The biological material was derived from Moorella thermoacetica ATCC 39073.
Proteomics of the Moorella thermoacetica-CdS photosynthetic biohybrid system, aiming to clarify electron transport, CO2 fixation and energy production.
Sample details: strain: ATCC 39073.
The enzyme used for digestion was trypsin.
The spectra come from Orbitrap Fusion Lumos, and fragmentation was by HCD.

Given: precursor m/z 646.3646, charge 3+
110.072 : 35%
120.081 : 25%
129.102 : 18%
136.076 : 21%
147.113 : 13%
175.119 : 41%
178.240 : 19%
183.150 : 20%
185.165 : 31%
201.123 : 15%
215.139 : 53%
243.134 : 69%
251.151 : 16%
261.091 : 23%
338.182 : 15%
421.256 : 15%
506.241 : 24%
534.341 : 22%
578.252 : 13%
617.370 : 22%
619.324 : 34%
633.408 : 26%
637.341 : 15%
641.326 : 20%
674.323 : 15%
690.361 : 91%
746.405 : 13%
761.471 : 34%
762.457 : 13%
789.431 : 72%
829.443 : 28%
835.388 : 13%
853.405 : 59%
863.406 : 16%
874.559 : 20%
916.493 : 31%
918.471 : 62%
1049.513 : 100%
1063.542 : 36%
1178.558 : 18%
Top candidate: IHGILVQLPLPDHIDEK
Match confidence: firm, 99%
Modified residues: none
Mass error: -3.2 ppm
Share of listed intensity explained: 27%
Organism: Moorella thermoacetica
Peak annotations: {"y7": 853.405, "y9": 1063.542, "Imm-H": 110.072, "b7": 761.471, "b6": 633.408, "b5": 534.341, "b8": 874.559, "y5": 641.326, "y1-18": 129.102, "b2": 251.151, "b4": 421.256, "y7-18": 835.388, "y1": 147.113}
Probable co-eluting peptide: LEMEVALMAER/2 at m/z 646.32, with y1 175.119, b2 243.134, y4 506.241, y5 619.324, y6 690.361, y7 789.431, y8 918.471, y9 1049.513, y10 1178.558